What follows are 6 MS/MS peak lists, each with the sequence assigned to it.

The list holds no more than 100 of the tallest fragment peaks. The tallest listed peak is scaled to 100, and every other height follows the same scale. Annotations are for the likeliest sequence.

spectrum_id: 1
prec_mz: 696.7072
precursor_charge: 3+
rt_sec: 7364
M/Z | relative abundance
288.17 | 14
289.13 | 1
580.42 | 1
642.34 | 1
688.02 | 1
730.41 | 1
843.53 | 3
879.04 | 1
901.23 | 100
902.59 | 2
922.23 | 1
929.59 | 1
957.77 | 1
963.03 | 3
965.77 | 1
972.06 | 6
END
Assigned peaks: y2 at 288.17, b13^2 at 843.53, b14^2 at 901.23
Best match: [TMT6plex]-LLQSEESSSRLPEDIR [0.90]

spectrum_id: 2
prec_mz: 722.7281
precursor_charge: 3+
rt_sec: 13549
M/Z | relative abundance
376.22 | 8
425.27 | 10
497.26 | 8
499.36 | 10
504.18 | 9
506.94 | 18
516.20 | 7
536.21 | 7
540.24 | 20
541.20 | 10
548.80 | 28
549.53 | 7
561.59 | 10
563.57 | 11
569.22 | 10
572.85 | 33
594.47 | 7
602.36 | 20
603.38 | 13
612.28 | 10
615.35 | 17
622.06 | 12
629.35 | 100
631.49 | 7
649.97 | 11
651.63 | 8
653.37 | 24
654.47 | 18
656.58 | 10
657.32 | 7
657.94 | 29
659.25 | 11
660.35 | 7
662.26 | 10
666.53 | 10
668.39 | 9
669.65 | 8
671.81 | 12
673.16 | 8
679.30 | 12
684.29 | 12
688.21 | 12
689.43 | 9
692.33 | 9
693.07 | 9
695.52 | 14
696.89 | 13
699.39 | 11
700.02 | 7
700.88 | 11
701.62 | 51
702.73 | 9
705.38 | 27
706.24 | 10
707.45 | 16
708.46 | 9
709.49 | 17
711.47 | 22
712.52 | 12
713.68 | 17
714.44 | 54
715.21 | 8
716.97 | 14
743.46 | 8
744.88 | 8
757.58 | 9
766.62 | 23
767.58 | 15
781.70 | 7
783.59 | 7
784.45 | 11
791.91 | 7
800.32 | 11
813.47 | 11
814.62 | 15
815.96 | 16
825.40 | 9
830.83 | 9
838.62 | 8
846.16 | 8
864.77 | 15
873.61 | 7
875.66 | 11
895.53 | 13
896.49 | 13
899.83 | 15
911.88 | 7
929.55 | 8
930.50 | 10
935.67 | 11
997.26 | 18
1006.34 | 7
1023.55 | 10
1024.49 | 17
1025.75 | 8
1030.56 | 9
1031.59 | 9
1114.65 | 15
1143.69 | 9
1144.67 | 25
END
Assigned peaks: y3 at 425.27, y4 at 540.24, y5 at 653.37, y6 at 766.62, y7 at 895.53, y8 at 1023.55, b3 at 602.36, b4 at 699.39, b5 at 800.32, b6 at 929.55, b7 at 1030.56, b8 at 1143.69, b10^2 at 700.88, b11^2 at 757.58, p-H2O^3 at 716.97, y6 M+1 at 767.58
Best match: [TMT6plex]-IQMPTETLQELLDLHR [0.90]

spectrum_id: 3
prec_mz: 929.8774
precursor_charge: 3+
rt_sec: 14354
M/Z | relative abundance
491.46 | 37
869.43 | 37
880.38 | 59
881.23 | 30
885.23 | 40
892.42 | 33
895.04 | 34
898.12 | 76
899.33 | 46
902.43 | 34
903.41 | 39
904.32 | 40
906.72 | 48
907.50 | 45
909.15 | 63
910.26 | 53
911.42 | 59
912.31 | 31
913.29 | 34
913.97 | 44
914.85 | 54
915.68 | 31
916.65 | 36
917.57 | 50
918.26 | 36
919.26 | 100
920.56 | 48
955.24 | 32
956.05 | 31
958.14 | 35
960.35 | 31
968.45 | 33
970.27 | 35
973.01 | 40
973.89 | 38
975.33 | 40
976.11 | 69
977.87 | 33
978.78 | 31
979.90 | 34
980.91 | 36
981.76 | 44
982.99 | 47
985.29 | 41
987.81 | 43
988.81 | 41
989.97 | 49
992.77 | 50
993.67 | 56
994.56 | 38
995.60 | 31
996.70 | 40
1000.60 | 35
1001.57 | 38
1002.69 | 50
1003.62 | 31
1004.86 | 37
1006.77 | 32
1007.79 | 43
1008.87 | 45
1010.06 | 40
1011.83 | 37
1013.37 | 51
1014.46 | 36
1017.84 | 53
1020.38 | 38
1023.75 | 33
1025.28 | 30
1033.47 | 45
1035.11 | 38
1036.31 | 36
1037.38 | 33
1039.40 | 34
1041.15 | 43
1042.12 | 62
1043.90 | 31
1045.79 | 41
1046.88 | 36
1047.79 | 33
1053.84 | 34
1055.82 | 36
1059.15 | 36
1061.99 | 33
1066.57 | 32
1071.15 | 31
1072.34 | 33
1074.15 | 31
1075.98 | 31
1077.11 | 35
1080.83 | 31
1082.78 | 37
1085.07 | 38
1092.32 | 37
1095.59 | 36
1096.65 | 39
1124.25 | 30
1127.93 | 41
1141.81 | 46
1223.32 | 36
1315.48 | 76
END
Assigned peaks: y4 at 981.76, y5 at 1096.65, y12^2 at 869.43, y13^2 at 898.12, y17^2 at 1141.81, y18^2 at 1223.32, y3 or b5 at 880.38
Best match: [TMT6plex]-LYSTWIGGSILASLDTFK[TMT6plex]K[TMT6plex] [0.90]

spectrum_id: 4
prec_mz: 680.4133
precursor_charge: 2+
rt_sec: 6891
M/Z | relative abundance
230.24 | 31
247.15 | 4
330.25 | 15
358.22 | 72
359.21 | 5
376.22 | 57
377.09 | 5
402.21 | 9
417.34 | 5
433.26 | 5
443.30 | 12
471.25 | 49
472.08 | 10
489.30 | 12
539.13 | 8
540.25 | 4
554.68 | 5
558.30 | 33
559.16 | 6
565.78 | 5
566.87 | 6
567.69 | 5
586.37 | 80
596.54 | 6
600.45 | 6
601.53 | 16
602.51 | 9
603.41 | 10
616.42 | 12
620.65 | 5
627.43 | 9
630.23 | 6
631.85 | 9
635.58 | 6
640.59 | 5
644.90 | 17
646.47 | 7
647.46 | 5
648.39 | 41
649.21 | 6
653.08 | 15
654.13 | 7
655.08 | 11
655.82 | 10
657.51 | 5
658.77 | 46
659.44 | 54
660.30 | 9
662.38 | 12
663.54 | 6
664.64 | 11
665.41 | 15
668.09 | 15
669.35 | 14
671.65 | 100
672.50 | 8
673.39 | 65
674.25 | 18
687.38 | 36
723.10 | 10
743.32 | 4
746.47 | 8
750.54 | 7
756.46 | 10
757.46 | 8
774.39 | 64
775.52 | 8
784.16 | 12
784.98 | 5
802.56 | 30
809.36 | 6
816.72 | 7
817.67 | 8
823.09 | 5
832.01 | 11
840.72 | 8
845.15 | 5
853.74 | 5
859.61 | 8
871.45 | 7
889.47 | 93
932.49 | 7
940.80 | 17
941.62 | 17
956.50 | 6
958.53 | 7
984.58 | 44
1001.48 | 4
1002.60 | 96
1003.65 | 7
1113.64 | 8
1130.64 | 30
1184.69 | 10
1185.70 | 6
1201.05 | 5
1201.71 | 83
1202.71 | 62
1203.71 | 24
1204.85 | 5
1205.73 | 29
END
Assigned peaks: y1 at 376.22, y2 at 489.30, y3 at 586.37, y4 at 673.39, y5 at 802.56, y6 at 889.47, y7 at 1002.60, b1 at 358.22, b2 at 471.25, b3 at 558.30, b4 at 687.38, b5 at 774.39, b7 at 984.58, b4-H2O at 669.35, b5-H2O at 756.46, a1 at 330.25, a2 at 443.30, a7 at 956.50, p-H2O^2 at 671.65, y1 M+1 at 377.09, b2 M+1 at 472.08, b3 M+1 at 559.16, y4 M+1 at 674.25, b5 M+1 at 775.52, y7 M+1 at 1003.65
Best match: [TMT6plex]-QLSESPLK[TMT6plex] [0.99]

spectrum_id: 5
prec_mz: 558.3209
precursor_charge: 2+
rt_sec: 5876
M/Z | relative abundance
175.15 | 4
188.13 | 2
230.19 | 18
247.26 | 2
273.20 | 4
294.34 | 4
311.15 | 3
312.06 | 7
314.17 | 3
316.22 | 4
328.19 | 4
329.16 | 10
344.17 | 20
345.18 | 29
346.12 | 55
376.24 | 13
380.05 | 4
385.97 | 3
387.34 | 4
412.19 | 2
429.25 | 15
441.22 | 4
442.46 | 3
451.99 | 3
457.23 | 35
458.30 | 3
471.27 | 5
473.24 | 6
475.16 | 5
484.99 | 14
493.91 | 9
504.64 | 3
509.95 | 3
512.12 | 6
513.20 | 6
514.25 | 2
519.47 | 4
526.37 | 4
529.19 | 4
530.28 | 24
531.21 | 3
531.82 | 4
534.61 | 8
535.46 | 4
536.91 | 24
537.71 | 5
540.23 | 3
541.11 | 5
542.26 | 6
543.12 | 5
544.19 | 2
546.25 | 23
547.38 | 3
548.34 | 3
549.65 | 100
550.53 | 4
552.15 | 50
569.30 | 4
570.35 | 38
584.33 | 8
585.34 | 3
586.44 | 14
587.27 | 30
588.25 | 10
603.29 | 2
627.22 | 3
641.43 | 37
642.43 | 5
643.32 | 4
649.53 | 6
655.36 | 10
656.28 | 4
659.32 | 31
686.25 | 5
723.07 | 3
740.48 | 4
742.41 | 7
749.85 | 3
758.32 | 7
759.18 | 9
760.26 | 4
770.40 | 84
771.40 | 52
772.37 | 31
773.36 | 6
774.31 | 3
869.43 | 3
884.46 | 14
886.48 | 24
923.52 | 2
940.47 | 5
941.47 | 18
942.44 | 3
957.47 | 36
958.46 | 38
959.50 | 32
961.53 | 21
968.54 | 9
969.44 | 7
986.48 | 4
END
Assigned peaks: y1 at 175.15, y3 at 346.12, y4 at 475.16, y5 at 546.25, y6 at 659.32, y7 at 772.37, b1 at 344.17, b2 at 457.23, b3 at 570.35, b4 at 641.43, b5 at 770.40, b6 at 884.46, b7 at 941.47, y3-NH3 at 329.16, y5-NH3 at 529.19, b7-H2O at 923.52, a1 at 316.22, a2 at 429.25, a3 at 542.26, p-H2O^2 at 549.65, b2 M+1 at 458.30, y5 M+1 at 547.38, b4 M+1 at 642.43, b5 M+1 at 771.40, y7 M+1 at 773.36, b7 M+1 at 942.44
Best match: [TMT6plex]-NLLAENGR [0.99]

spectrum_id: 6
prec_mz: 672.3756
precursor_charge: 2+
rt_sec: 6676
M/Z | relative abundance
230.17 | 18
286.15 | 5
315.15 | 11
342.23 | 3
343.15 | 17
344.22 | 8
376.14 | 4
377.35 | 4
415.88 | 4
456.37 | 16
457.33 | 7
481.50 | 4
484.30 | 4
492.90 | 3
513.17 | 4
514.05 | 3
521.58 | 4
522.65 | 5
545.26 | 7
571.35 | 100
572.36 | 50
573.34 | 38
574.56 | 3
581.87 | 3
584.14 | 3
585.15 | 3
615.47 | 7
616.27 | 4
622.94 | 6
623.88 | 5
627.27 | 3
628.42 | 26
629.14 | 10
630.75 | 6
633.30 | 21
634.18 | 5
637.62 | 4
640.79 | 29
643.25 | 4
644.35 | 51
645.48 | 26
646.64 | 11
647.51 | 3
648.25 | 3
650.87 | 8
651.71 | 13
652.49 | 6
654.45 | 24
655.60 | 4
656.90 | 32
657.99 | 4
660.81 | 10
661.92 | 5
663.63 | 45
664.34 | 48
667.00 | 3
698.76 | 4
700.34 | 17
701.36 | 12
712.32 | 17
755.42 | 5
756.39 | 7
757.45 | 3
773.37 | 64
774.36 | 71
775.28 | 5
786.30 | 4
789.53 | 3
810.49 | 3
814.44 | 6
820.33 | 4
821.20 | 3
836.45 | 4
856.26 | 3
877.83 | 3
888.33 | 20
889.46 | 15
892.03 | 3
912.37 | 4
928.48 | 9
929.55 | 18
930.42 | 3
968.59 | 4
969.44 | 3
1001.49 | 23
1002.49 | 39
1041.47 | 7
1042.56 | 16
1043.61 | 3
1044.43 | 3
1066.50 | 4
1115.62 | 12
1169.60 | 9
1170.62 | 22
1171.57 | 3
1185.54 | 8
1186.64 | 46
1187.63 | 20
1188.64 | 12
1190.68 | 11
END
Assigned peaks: y5 at 644.35, y6 at 773.37, y7 at 888.33, y8 at 1001.49, b1 at 343.15, b2 at 456.37, b3 at 571.35, b4 at 700.34, b5 at 814.44, b6 at 928.48, b7 at 1041.47, b8 at 1169.60, y2-NH3 at 286.15, y5-NH3 at 627.27, y6-H2O at 755.42, y6-NH3 at 756.39, a1 at 315.15, p-H2O^2 at 663.63, p-NH3^2 at 664.34, b2 M+1 at 457.33, b3 M+1 at 572.36, y5 M+1 at 645.48, y6-NH3 M+1 at 757.45
Best match: [TMT6plex]-IIDENNLQR [0.99]

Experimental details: The sample was prepared from Rattus norvegicus. Sample conditions: strain: Han Wistar (RjHan:WI); time: 12 weeks on diet; diet: CDAA and CSAA animals mixed in one TMT plex. The proteins were cleaved with trypsin. Which instrument and fragmentation? Orbitrap Fusion Lumos and CID. Low-resolution MS/MS; allow 0.5 m/z on fragment masses.